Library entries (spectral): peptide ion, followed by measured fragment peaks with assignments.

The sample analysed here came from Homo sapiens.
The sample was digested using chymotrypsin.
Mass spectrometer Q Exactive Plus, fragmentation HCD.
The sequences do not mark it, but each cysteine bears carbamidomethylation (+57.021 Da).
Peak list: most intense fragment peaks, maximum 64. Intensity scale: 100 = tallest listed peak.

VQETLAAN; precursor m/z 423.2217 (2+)
101.071; 3 Q immonium / 110.072; 9 / 116.034; 4 y1-NH3 / 117.102; 4 / 120.081; 5
129.102; 6 / 133.061; 100 y1 / 136.076; 12 / 143.081; 3 AA internal / 165.054; 6
166.086; 3 / 171.113; 2 / 182.081; 10 / 186.087; 2 y2-H2O / 187.071; 16 y2-NH3
199.180; 27 / 204.098; 16 y2 / 210.025; 4 / 211.009; 4 / 211.108; 2 b2-NH3
213.086; 3 / 215.139; 3 TL internal / 225.097; 4 / 228.134; 11 b2 / 237.118; 3
239.102; 2 / 253.093; 19 / 258.108; 11 y3-NH3 / 266.124; 3 / 286.176; 4 TLA internal
326.170; 7 ETL-H2O internal / 341.145; 7 QET-H2O internal / 342.129; 2 / 344.181; 3 ETL internal / 349.150; 6
357.176; 5 b3 / 359.156; 6 QET internal / 366.178; 5 / 367.162; 4 / 381.150; 9
383.196; 3 / 397.207; 4 / 415.216; 3 ETLA internal / 428.213; 2 / 437.202; 2
438.173; 4 / 440.213; 4 b4-H2O / 454.228; 3 / 455.214; 5 / 458.222; 4 b4
469.182; 2 / 494.234; 4 / 504.217; 5 / 526.251; 3 / 543.276; 3
551.258; 2 / 553.294; 3 b5-H2O / 571.307; 4 b5 / 602.223; 6 / 619.247; 14
624.337; 4 b6-H2O / 642.345; 3 b6 / 715.302; 3 / 732.331; 9
Confidence in the match: 99%

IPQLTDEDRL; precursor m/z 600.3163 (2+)
101.071; 8 Q immonium / 102.055; 6 E immonium / 110.071; 8 / 115.087; 9 / 120.081; 18
129.102; 15 / 131.081; 8 / 132.102; 5 y1 / 136.075; 20 / 156.077; 3
159.076; 14 / 165.054; 9 / 166.086; 9 / 169.097; 4 / 171.113; 3
182.081; 19 / 183.149; 13 a2 / 185.165; 8 / 197.128; 4 / 198.123; 8 PQ-CO internal
200.140; 3 / 203.138; 5 / 210.024; 7 / 211.144; 9 b2 / 213.086; 8
214.155; 3 QL-CO internal / 226.118; 43 PQ internal / 228.133; 10 / 242.149; 7 QL internal / 249.160; 7
276.100; 6 / 277.153; 5 / 279.134; 3 / 285.155; 16 / 288.119; 4
288.202; 10 y2 / 297.108; 3 / 299.172; 3 / 339.202; 17 b3 / 353.182; 3
360.155; 3 / 370.245; 8 / 381.177; 3 / 398.240; 5 / 403.229; 9 y3
426.755; 25 / 469.276; 3 / 478.226; 3 / 486.241; 13 y8-H2O(2+) / 487.230; 9
532.271; 13 y4 / 534.767; 7 b9(2+) / 535.262; 20 y9-NH3(2+) / 543.773; 100 y9(2+) / 562.214; 7
647.299; 12 y5 / 743.282; 3 / 748.345; 39 y6 / 861.429; 51 y7 / 946.500; 11
971.486; 3 / 972.461; 13 y8-NH3 / 989.488; 23 y8 / 1086.539; 12 y9
Confidence in the match: 99%

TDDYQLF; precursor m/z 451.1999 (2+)
101.071; 6 Q immonium / 102.055; 2 / 103.054; 3 / 104.053; 3 / 110.071; 3
120.081; 100 F immonium / 127.087; 20 / 129.066; 5 / 129.102; 8 / 130.065; 2
131.049; 2 / 132.080; 3 / 132.101; 4 / 133.032; 2 / 133.085; 3
136.075; 20 Y immonium / 149.059; 2 / 150.058; 4 / 159.091; 12 / 166.086; 68 y1
171.075; 2 / 181.097; 3 / 182.081; 2 / 187.086; 12 / 187.144; 2
188.070; 3 / 189.087; 4 a2 / 210.025; 5 / 217.081; 10 b2 / 225.123; 2
231.060; 2 DD internal / 242.149; 2 QL internal / 251.102; 13 DY-CO internal / 258.160; 14 / 263.138; 2
279.096; 8 DY internal / 279.170; 7 y2 / 286.154; 11 / 292.128; 10 YQ internal / 296.123; 3
304.159; 3 / 314.097; 5 b3-H2O / 319.109; 3 / 326.170; 2 / 332.108; 39 b3
335.138; 5 / 352.166; 6 / 369.080; 2 / 379.065; 2 / 387.089; 10
394.127; 2 / 397.075; 11 / 400.171; 2 / 407.156; 5 DYQ internal / 415.083; 3
449.165; 4 / 467.176; 12 a4 / 477.160; 2 b4-H2O / 495.171; 12 b4 / 512.197; 8
566.363; 5 / 605.217; 3 b5-H2O / 606.208; 2 b5-NH3 / 623.228; 5 b5
Confidence in the match: 99%